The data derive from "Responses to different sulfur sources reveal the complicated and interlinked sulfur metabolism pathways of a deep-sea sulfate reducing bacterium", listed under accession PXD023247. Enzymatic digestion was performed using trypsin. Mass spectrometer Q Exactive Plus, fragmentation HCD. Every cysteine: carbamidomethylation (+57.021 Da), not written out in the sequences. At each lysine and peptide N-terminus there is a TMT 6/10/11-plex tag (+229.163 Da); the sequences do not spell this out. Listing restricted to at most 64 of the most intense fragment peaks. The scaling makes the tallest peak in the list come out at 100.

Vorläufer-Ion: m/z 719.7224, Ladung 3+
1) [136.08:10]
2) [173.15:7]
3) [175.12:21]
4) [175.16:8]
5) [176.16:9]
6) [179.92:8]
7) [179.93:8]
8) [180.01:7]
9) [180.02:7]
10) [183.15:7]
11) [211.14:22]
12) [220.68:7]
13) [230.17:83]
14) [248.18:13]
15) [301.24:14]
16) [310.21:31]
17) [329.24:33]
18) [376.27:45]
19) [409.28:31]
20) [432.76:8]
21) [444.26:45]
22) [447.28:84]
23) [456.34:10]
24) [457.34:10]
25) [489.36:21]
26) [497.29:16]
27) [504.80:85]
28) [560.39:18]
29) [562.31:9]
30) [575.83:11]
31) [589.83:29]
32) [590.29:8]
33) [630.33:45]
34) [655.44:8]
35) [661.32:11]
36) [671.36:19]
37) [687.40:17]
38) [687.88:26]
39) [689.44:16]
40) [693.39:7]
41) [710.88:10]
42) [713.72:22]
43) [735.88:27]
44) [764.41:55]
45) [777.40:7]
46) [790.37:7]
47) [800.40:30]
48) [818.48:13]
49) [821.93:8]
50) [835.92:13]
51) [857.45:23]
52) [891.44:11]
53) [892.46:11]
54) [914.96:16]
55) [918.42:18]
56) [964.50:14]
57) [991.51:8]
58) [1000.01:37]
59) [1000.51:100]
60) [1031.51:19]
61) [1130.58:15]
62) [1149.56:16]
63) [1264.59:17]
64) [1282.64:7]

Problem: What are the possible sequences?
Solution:
* VN[Deamidated]ADFGSLDDCKK - 99%

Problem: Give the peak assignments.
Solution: 504.80 -> y4^2 | 447.28 -> y3^2 | 230.17 -> tag ion | 764.41 -> y9^2 | 376.27 -> y1 | 630.33 -> b4 | 444.26 -> b2 | 329.24 -> b1 | 857.45 -> y11^2 | 713.72 -> precursor-H2O^3 | 1264.59 -> b10 | 914.96 -> y12^2 | 1149.56 -> b9 | 497.29 -> b3-H2O | 301.24 -> a1 | 891.44 -> b12^2 | 562.31 -> y5^2 | 821.93 -> y10^2 | 777.40 -> b5

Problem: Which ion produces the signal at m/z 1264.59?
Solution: The ion b10 accounts for m/z 1264.59: the first 10 residues (VNADFGSLDD), charge 1+.